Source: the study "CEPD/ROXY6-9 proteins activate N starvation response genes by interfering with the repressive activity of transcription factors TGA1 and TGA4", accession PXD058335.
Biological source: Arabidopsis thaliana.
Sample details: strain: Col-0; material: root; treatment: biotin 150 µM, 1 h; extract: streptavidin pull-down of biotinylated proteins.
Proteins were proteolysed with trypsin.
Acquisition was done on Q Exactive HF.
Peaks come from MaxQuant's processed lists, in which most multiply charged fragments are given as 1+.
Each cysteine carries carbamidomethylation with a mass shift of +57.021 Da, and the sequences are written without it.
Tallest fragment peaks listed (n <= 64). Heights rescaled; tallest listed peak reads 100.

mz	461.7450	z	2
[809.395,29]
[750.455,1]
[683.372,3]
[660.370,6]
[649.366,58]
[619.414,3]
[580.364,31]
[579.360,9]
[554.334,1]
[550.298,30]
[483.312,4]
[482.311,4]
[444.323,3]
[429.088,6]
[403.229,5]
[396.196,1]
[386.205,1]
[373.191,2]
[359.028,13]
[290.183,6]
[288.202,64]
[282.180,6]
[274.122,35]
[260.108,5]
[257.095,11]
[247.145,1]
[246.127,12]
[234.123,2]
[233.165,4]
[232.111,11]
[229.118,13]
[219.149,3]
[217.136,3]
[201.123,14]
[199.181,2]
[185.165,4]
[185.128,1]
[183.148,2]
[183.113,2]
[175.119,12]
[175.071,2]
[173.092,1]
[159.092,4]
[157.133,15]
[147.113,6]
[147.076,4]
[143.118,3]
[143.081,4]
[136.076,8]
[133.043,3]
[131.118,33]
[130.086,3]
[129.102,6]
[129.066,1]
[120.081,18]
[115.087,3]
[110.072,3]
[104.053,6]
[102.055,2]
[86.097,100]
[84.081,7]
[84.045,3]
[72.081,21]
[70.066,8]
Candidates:
#1 LCVFDLR, probability 0.95
Error: +1.3 ppm; Matched intensity: 64%; Bonds covered: 6 of 6; Neutral mass: 921.475 Da; Stretches of unproven order: none
Matched peaks:
175.119	y_1 +R
288.202	y_2 +L
403.229	y_3 +D
550.298	y_4 +F
649.366	y_5 +V
809.395	y_6 +C
274.122	b_2 +LC
373.191	b_3 +V
386.205	y_3-NH3
396.196	y_6-H2O²⁺
246.127	a_2
201.123	int(DL-CO)
219.149	int(VF-CO)
229.118	int(DL)
232.111	int(CV-CO)
247.145	int(VF)
260.108	int(CV)
72.081	immonium V
86.097	immonium L/I
120.081	immonium F
133.043	immonium C(cam)